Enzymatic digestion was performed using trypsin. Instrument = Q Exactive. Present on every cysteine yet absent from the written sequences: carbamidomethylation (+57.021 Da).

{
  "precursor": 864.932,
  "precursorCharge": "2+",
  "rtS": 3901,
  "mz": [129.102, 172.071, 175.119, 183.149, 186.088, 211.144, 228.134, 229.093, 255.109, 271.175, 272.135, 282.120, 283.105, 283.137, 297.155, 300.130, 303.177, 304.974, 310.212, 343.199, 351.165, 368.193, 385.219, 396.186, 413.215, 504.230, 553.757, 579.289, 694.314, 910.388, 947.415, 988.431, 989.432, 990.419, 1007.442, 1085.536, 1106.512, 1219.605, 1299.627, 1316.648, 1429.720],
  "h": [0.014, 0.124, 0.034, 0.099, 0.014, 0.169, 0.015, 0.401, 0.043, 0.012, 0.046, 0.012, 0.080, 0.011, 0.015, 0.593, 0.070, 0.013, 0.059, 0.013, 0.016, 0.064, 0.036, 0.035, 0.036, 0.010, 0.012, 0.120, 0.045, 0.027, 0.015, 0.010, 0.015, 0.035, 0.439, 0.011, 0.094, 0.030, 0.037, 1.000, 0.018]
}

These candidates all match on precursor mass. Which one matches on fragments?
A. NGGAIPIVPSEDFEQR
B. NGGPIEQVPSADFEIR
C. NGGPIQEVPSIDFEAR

A, peptide NGGAIPIVPSEDFEQR.

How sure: almost certain
Fragment matches: 175.119 y1, 303.177 y2, 579.289 y4, 694.314 y5, 910.388 y7, 1007.442 y8, 1106.512 y9, 553.757 y9²⁺, 1219.605 y10, 1316.648 y11, 1429.720 y12, 172.071 b2, 229.093 b3, 300.130 b4, 413.215 b5, 989.432 y8-H2O, 990.419 y8-NH3, 1299.627 y11-NH3, 282.120 b4-H2O, 283.105 b4-NH3, 396.186 b5-NH3, 272.135 a4, 385.219 a5, 183.149 int. IP-CO, 186.088 int. GGA, 211.144 int. IP, 310.212 int. PIV